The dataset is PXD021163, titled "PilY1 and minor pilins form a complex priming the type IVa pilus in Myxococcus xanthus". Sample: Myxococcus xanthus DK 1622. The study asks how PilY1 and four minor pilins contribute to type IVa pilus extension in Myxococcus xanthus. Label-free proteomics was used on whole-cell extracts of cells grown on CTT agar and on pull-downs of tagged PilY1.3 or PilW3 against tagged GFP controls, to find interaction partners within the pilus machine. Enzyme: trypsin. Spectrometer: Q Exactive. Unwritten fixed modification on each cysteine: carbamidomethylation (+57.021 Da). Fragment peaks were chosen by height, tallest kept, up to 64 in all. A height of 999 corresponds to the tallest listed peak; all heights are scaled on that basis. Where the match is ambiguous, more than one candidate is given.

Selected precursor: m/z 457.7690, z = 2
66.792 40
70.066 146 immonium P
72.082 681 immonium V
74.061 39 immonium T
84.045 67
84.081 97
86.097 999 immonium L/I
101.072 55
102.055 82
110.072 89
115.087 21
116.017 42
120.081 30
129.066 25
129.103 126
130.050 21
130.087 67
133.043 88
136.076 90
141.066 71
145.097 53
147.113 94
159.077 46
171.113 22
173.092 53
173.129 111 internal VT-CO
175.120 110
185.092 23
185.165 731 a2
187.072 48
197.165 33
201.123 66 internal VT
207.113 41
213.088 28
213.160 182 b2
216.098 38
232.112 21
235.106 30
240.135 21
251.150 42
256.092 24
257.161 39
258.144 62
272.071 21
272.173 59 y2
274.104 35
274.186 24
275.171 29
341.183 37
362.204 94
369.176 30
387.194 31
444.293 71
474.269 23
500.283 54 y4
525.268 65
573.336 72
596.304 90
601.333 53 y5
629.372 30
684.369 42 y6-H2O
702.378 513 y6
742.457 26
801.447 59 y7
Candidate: LVTTLDRP (fairly high, 95%)
Molecular formula: C40H71N11O13
Theoretical neutral mass: 913.5233 Da
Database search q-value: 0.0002
Species: Myxococcus xanthus
Measured neutral mass: 913.523 Da
Order taken from the database: L5-D6, R7-P8
Probably mixed in: ADSIECVAYSQK, 3+, precursor 457.55. Ions: y1 147.113, b2 187.072, b3 274.104, y2 275.171, y3 362.204, y4 525.268, y5 596.304